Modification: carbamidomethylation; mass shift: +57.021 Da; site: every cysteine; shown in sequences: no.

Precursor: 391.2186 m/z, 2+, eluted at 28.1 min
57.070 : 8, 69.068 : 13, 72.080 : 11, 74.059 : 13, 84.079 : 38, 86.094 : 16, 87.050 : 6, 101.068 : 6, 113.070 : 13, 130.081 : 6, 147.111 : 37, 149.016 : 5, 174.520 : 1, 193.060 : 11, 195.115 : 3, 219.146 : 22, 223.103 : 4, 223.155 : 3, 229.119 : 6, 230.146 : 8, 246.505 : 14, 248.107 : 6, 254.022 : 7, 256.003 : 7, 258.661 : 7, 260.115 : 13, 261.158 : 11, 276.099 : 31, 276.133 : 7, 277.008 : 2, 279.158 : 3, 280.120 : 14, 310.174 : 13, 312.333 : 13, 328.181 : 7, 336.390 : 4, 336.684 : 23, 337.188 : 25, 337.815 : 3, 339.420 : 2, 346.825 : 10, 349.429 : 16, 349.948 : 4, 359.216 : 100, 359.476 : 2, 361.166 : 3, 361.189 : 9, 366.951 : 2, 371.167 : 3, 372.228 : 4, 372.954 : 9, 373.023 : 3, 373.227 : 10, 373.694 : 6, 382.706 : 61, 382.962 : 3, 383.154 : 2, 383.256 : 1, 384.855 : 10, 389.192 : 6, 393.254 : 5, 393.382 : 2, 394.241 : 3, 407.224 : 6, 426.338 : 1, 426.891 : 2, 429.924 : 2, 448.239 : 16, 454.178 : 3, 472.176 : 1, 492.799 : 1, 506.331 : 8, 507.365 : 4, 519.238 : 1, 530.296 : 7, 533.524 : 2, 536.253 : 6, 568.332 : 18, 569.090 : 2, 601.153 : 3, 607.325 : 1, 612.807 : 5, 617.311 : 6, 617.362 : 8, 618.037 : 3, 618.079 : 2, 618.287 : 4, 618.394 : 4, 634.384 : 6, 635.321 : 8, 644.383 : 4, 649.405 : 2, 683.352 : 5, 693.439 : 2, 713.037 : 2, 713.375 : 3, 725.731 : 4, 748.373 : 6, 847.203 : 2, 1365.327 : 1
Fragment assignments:
m/z 72.080: V immonium
m/z 84.079: K-NH3 immonium
m/z 86.094: L/I immonium
m/z 147.111: y1
m/z 248.107: a3
m/z 276.099: b3
m/z 276.133: int AGF
m/z 359.216: prec-CH4SO 2+
m/z 382.706: prec-NH3 2+
m/z 506.331: y4
m/z 536.253: b5
m/z 607.325: a6
m/z 617.311: b6-H2O
m/z 617.362: y6-NH3
m/z 634.384: y6
m/z 635.321: b6
Best candidate: M[Oxidation]AGFLVK
ID confidence: fair, 80%
Also possible: none in contention

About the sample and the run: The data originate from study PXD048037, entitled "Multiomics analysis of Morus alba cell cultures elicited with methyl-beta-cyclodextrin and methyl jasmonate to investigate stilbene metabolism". The sample was obtained from Morus alba. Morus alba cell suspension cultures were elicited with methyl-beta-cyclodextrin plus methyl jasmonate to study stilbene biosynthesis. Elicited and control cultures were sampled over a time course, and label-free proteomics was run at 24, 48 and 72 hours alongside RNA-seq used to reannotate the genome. The sample: material: suspension culture cells; extract: total protein, phenol extraction, tryptic digest; time: 48 h. Digestion enzyme: trypsin. Acquired on 6550 iFunnel Q-TOF LC/MS with CID.